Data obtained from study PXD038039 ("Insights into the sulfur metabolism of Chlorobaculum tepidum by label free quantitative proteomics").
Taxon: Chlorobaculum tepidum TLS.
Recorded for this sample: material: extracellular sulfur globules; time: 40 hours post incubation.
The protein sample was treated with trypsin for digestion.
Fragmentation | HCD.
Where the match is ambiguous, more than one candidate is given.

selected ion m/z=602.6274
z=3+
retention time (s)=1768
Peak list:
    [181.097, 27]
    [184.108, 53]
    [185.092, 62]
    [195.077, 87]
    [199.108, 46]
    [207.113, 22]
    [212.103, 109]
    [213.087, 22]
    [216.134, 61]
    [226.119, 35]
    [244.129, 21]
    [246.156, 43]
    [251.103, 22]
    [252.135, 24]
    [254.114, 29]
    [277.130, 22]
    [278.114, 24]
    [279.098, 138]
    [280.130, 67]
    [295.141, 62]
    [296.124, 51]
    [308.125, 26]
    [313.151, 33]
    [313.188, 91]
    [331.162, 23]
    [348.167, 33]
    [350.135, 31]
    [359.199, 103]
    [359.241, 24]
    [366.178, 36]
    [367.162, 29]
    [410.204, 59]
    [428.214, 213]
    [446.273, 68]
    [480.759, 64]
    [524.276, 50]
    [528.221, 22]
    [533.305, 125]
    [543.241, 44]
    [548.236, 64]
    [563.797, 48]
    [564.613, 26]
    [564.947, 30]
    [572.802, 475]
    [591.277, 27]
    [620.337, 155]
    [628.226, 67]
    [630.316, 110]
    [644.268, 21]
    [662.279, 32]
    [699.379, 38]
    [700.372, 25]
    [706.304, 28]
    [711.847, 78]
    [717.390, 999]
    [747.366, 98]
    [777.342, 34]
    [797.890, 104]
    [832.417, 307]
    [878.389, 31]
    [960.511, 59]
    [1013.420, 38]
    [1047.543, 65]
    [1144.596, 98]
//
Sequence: NPTAYDPSKDPSSSLAR, probability 99%
Modified residues: none
Calculated mass: 1804.8592 Da
Cleavages seen: 15 of 16
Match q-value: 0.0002
Protein match: Penicillin-binding protein 1 (ponA, Q8KFZ4)
Residues: 205-221
Neutral mass: 1804.860 Da
Residues the ladder does not order: A16-R17
Peaks accounted for: 246.156 (y2), 359.241 (y3), 446.273 (y4), 533.305 (y5), 620.337 (y6), 717.390 (y7), 359.199 (y7++), 832.417 (y8), 960.511 (y9), 480.759 (y9++), 1047.543 (y10), 524.276 (y10++), 1144.596 (y11), 572.802 (y11++), 630.316 (y12++), 711.847 (y13++), 747.366 (y14++), 797.890 (y15++), 564.613 (y16+++), 212.103 (b2), 313.151 (b3), 662.279 (b6), 699.379 (y7-H2O), 563.797 (y11-H2O++), 195.077 (b2-NH3), 295.141 (b3-H2O), 296.124 (b3-NH3), 366.178 (b4-H2O), 367.162 (b4-NH3), 644.268 (b6-H2O), 184.108 (a2), 181.097 (PT-H2O internal), 185.092 (PS internal), 199.108 (PT internal), 213.087 (DP internal), 216.134 (SK internal), 244.129 (KD internal), 251.103 (YD-CO internal), 279.098 (YD internal), 313.188 (PSK internal), 331.162 (SKD internal), 350.135 (AYD internal), 428.214 (DPSK internal), 548.236 (PTAYD internal), 564.947 (y16+++ isotope)